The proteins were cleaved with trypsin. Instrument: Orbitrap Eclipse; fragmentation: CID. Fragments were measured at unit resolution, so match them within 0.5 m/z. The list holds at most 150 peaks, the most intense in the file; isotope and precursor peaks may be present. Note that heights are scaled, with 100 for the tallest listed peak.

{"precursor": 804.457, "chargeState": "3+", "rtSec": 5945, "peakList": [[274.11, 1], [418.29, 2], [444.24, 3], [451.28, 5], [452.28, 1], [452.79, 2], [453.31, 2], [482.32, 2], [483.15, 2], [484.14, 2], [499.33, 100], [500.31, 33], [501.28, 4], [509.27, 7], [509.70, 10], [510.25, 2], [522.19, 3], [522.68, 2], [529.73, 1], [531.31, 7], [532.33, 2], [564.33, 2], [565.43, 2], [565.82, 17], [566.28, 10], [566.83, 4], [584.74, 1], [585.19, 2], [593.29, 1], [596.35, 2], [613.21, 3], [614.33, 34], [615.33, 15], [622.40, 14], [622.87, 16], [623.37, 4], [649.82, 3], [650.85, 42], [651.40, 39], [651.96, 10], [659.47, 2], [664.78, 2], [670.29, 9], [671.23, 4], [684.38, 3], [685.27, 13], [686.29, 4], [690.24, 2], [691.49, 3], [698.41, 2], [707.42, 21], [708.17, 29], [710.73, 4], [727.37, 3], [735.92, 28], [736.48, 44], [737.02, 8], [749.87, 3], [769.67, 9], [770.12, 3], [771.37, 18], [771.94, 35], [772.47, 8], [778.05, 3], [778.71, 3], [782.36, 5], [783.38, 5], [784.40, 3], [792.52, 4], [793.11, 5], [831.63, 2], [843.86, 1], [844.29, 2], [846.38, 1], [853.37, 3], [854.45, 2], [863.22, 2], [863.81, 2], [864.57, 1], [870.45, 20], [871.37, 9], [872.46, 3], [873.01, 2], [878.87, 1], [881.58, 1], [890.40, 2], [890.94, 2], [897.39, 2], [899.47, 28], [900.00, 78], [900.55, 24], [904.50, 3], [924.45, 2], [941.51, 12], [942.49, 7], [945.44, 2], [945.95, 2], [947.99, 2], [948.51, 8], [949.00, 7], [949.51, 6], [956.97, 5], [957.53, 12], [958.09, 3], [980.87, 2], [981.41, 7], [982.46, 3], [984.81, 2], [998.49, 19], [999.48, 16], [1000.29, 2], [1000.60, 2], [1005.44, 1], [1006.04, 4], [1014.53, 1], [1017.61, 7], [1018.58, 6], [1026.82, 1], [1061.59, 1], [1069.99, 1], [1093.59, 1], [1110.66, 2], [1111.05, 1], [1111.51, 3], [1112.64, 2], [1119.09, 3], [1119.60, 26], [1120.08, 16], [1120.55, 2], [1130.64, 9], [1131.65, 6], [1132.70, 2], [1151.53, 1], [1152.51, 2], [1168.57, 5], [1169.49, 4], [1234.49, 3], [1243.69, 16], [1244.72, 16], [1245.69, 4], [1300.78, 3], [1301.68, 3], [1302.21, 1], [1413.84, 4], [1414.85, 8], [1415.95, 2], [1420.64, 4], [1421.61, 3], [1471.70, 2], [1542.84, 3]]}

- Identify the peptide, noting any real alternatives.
  [+304.2071]-INSGDLLLLGLGAANADPQVR
Reliability: 99%
Could also be: none close

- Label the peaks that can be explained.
  499.33	y4
900.00	b16²⁺
650.85	b10²⁺
771.94	b13²⁺
614.33	y5
500.31	y4 isotope
735.92	b12²⁺
1119.60	b20²⁺
707.42	b11²⁺
870.45	y8
998.49	y10
565.82	b8²⁺
1243.69	b9
615.33	y5 isotope
622.40	b9²⁺
685.27	y6
957.53	b17²⁺
941.51	y9
871.37	y8 isotope
1130.64	b8
942.49	y9 isotope
1017.61	b7
1131.65	b8 isotope
1168.57	y12
782.36	y7-NH3
1413.84	b11
686.29	y6 isotope
1169.49	y12 isotope
853.37	y8-NH3
1301.68	b10 isotope
1300.78	b10
904.50	b6
1111.51	y11
924.45	y9-NH3
418.29	b1
482.32	y4-NH3
854.45	y8-NH3 isotope

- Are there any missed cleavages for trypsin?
  No site was missed.

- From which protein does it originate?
  Putative cytochrome P450 (KY5_3595, A0A291QAW5), residues 313 to 333.